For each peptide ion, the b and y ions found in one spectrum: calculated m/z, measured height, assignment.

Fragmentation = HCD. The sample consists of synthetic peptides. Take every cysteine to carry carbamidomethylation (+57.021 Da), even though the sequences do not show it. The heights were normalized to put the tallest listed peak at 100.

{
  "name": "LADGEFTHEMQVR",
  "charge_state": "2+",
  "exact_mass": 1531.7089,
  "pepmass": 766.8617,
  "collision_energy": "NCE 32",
  "peaks": [[175.119, 29, "y1"], [185.128, 21, "b2"], [274.187, 10, "y2"], [300.155, 15, "b3"], [357.177, 5, "b4"], [400.198, 29, "y6++"], [402.246, 14, "y3"], [450.721, 15, "y7++"], [486.219, 7, "b5"], [524.256, 28, "y8++"], [533.286, 40, "y4"], [588.777, 8, "y9++"], [617.288, 70, "y10++"], [633.288, 3, "b6"], [662.329, 61, "y5"], [674.801, 66, "y11++"], [710.320, 57, "y12++"], [734.336, 4, "b7"], [799.388, 100, "y6"], [871.394, 6, "b8"], [900.436, 87, "y7"], [1000.437, 8, "b9"], [1047.504, 79, "y8"], [1131.478, 4, "b10"], [1176.547, 12, "y9"], [1233.568, 26, "y10"], [1259.536, 5, "b11"], [1348.595, 38, "y11"], [1358.604, 3, "b12"], [1419.632, 9, "y12"]]
}

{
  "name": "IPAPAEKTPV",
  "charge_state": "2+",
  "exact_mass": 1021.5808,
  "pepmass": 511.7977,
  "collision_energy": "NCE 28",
  "peaks": [[118.086, 3, "y1"], [211.144, 36, "b2"], [215.139, 66, "y2"], [282.181, 29, "b3"], [316.187, 8, "y3"], [371.211, 85, "y7++"], [379.234, 1, "b4"], [406.729, 15, "y8++"], [444.282, 3, "y4"], [450.271, 2, "b5"], [455.256, 100, "y9++"], [573.324, 4, "y5"], [579.314, 3, "b6"], [644.361, 6, "y6"], [707.409, 11, "b7"], [741.414, 74, "y7"], [808.456, 17, "b8"], [812.451, 28, "y8"], [909.504, 12, "y9"]]
}

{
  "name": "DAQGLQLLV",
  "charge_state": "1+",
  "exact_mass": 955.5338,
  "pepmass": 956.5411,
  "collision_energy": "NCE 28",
  "peaks": [[187.071, 3, "b2"], [231.170, 3, "y2"], [315.130, 12, "b3"], [372.151, 46, "b4"], [472.313, 13, "y4"], [485.235, 50, "b5"], [613.294, 42, "b6"], [726.378, 100, "b7"], [770.477, 4, "y7"], [839.462, 24, "b8"]]
}

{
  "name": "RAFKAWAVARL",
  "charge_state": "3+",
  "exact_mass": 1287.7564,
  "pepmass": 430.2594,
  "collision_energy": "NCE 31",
  "peaks": [[228.146, 4, "b2"], [252.158, 1, "b4++"], [287.677, 24, "b5++"], [288.203, 3, "y2"], [358.216, 11, "y6++"], [359.240, 21, "y3"], [375.214, 17, "b3"], [380.716, 16, "b6++"], [393.735, 3, "y7++"], [458.309, 49, "y4"], [465.769, 2, "b8++"], [503.309, 32, "b4"], [529.346, 100, "y5"], [574.346, 25, "b5"], [715.425, 39, "y6"], [760.425, 2, "b6"], [786.462, 10, "y7"]]
}

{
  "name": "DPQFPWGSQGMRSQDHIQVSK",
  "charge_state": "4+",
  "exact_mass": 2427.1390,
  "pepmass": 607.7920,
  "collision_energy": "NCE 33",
  "peaks": [[147.113, 36, "y1"], [213.087, 42, "b2"], [234.145, 25, "y2"], [333.213, 13, "y3"], [341.146, 53, "b3"], [461.272, 16, "y4"], [488.214, 21, "b4"], [534.267, 6, "y14+++"], [553.274, 4, "y15+++"], [574.356, 11, "y5"], [585.267, 6, "b5"], [615.300, 6, "y16+++"], [647.651, 79, "y17+++"], [693.351, 15, "y12++"], [696.674, 20, "y18+++"], [711.415, 22, "y6"], [757.381, 20, "y13++"], [800.897, 12, "y14++"], [829.407, 100, "y15++"], [922.447, 74, "y16++"], [970.973, 21, "y17++"]]
}

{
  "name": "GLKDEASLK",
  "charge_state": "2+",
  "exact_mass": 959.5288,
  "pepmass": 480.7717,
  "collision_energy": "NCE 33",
  "peaks": [[147.113, 95, "y1"], [171.113, 12, "b2"], [260.197, 30, "y2"], [347.229, 16, "y3"], [395.719, 48, "y7++"], [414.235, 7, "b4"], [418.266, 16, "y4"], [452.261, 12, "y8++"], [543.277, 5, "b5"], [547.309, 21, "y5"], [614.314, 8, "b6"], [662.336, 100, "y6"], [701.346, 18, "b7"], [790.430, 65, "y7"]]
}

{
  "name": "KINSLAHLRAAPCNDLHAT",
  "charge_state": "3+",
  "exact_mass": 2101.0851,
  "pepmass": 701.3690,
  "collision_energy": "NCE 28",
  "peaks": [[120.066, 18, "y1"], [191.103, 7, "y2"], [242.186, 11, "b2"], [328.162, 35, "y3"], [441.246, 24, "y4"], [535.240, 18, "y10++"], [588.354, 15, "b11++"], [669.833, 11, "y12++"], [738.362, 11, "y13++"], [773.881, 18, "y14++"], [830.423, 9, "y15++"], [831.431, 96, "b15++"], [873.939, 27, "y16++"], [887.973, 100, "b16++"], [927.399, 11, "y8"], [930.960, 58, "y17++"], [956.502, 13, "b17++"], [987.502, 24, "y18++"]]
}

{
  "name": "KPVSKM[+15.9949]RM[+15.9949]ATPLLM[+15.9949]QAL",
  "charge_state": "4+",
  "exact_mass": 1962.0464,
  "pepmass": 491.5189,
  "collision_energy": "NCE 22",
  "peaks": [[132.102, 35, "y1"], [203.139, 17, "y2"], [331.198, 3, "y3"], [388.207, 8, "b10+++"], [420.558, 4, "b11+++"], [458.253, 15, "b12+++"], [495.948, 36, "b13+++"], [544.959, 100, "b14+++"], [581.807, 8, "b10++"], [587.646, 91, "b15+++"], [591.317, 3, "y5"], [611.325, 47, "b16+++"], [612.324, 14, "y16+++"], [686.876, 22, "b12++"], [687.386, 16, "b6"], [743.418, 31, "b13++"], [801.454, 3, "y7"], [816.935, 22, "b14++"], [880.965, 6, "b15++"]]
}

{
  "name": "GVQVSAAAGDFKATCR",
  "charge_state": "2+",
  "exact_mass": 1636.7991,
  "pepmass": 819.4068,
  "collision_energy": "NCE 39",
  "peaks": [[157.097, 46, "b2"], [175.119, 19, "y1"], [285.156, 100, "b3"], [335.150, 10, "y2"], [384.224, 6, "b4"], [436.197, 15, "y3"], [471.256, 3, "b5"], [477.727, 2, "y8++"], [507.234, 26, "y4"], [513.245, 4, "y9++"], [548.764, 6, "y10++"], [584.282, 2, "y11++"], [627.798, 4, "y12++"], [635.329, 17, "y5"], [732.351, 3, "b15++"], [782.398, 95, "y6"], [897.425, 11, "y7"], [954.446, 42, "y8"], [1025.483, 51, "y9"], [1096.520, 51, "y10"], [1167.557, 39, "y11"], [1254.590, 86, "y12"], [1353.658, 25, "y13"], [1481.717, 3, "y14"]]
}

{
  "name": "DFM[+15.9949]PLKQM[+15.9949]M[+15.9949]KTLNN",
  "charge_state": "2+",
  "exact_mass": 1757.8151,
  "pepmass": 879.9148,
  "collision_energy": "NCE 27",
  "peaks": [[133.061, 8, "y1"], [247.104, 36, "y2"], [263.103, 36, "b2"], [360.188, 22, "y3"], [410.138, 78, "b3"], [461.235, 11, "y4"], [589.330, 22, "y5"], [675.349, 100, "y11++"], [700.325, 39, "b11++"], [736.366, 17, "y6"], [748.867, 22, "y12++"], [756.867, 31, "b12++"], [813.888, 61, "b13++"], [822.401, 83, "y13++"], [876.428, 19, "b7"], [1011.460, 22, "y8"], [1139.555, 17, "y9"], [1349.692, 33, "y11"]]
}

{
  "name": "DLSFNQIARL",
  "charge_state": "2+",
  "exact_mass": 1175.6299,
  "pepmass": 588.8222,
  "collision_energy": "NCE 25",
  "peaks": [[132.102, 2, "y1"], [229.118, 77, "b2"], [288.203, 39, "y2"], [316.150, 39, "b3"], [357.716, 6, "y6++"], [359.240, 56, "y3"], [431.251, 11, "y7++"], [463.219, 4, "b4"], [472.324, 35, "y4"], [474.767, 48, "y8++"], [523.275, 18, "b9++"], [531.309, 5, "y9++"], [577.262, 5, "b5"], [600.383, 32, "y5"], [705.320, 9, "b6"], [714.426, 76, "y6"], [818.404, 10, "b7"], [861.494, 46, "y7"], [889.441, 4, "b8"], [948.526, 100, "y8"], [1045.542, 2, "b9"]]
}

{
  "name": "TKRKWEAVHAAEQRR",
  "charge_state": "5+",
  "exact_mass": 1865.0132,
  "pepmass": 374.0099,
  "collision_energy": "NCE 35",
  "peaks": [[175.119, 26, "y1"], [230.143, 39, "y3++"], [289.823, 27, "y7+++"], [294.664, 4, "y4++"], [322.846, 3, "y8+++"], [330.183, 27, "y5++"], [346.525, 1, "y9+++"], [350.716, 4, "b5++"], [365.701, 100, "y6++"], [379.549, 3, "b9+++"], [386.251, 4, "b3"], [415.238, 5, "b6++"], [434.231, 51, "y7++"], [450.756, 14, "b7++"], [459.279, 3, "y3"], [483.765, 11, "y8++"], [500.290, 10, "b8++"], [514.346, 2, "b4"], [519.284, 13, "y9++"], [546.297, 3, "y13+++"], [568.820, 4, "b9++"], [583.805, 7, "y10++"], [588.321, 1, "y4"], [659.358, 2, "y5"], [676.845, 1, "y11++"], [700.425, 1, "b5"], [730.395, 3, "y6"], [829.468, 2, "b6"], [900.505, 2, "b7"]]
}